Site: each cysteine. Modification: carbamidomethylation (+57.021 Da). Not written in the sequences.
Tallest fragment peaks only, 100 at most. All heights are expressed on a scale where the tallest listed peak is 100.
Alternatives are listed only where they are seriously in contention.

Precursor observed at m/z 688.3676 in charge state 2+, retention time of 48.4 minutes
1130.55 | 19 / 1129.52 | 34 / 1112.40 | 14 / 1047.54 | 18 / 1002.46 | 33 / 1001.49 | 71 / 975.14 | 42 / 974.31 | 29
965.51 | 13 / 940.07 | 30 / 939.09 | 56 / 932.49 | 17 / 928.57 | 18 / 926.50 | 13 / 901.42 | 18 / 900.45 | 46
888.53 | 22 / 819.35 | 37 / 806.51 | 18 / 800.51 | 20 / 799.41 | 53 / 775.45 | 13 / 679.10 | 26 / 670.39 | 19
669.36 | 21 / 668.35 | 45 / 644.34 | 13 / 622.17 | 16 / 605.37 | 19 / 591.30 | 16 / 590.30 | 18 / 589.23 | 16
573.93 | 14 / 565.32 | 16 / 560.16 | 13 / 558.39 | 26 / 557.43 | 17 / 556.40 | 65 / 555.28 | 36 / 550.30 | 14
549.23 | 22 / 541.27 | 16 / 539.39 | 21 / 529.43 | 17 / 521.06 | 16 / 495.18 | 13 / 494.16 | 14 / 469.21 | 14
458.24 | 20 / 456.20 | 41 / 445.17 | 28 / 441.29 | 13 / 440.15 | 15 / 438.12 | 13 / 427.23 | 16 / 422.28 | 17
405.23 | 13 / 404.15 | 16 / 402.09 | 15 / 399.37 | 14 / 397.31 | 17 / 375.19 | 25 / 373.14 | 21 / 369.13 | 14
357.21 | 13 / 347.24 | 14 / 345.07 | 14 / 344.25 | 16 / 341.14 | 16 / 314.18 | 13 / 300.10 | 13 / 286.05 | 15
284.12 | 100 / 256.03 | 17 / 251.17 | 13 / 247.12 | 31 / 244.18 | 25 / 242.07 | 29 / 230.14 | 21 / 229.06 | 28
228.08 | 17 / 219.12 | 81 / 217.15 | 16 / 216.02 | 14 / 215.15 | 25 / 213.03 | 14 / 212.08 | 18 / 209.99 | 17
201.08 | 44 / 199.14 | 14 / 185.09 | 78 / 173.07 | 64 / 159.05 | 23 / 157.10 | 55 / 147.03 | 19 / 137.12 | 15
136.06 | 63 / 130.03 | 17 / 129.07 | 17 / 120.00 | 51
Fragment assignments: 185.09 is y1 +R(+10); 284.12 is y2 +V; 456.20 is y4 +GD; 555.28 is y5 +V; 668.35 is y6 +L; 799.41 is y7 +M; 900.45 is y8 +T; 1001.49 is y9 +T; 1129.52 is y10 +Q; 565.32 is y10++; 247.12 is b2 +FV; 375.19 is b3 +Q; 229.06 is b2-H2O; 357.21 is b3-H2O; 458.24 is b4-H2O; 560.16 is b5-NH3; 219.12 is a2; 347.24 is a3; 549.23 is a5; 669.36 is y6 isotope; 800.51 is y7 isotope; 901.42 is y8 isotope; 1002.46 is y9 isotope; 1130.55 is y10 isotope
Match: FVQTTMLVGDVR(+10)
Reliability: 99%
Also possible: -
Formula: C54[13C]6H100N12[15N]4O18S
Monoisotopic mass: 1374.7205 Da
Error: +0.1 ppm
Intensity explained: 35%
Backbone bonds with an ion: 9 of 11
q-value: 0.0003
Protein match: Ribose-phosphate pyrophosphokinase 5 (PRS5, Q12265)
Order not shown by the fragments: F1-V2, G9-D10

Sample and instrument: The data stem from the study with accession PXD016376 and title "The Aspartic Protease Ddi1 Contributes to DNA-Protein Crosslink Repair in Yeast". Biological source: Saccharomyces cerevisiae. The study asks whether the conserved aspartic protease Ddi1 helps repair DNA-protein crosslinks in budding yeast. Chromatin from yeast lacking WSS1 and DDI1, complemented with either wild-type DDI1 or the protease-dead ddi1-D220A and treated with hydroxyurea, was compared by SILAC proteomics. Conditions of this sample: material: chromatin fraction. Proteolysis: trypsin. Spectra were acquired by HCD fragmentation; the instrument was Orbitrap Fusion. MS2 resolution: low (0.5 m/z tolerance).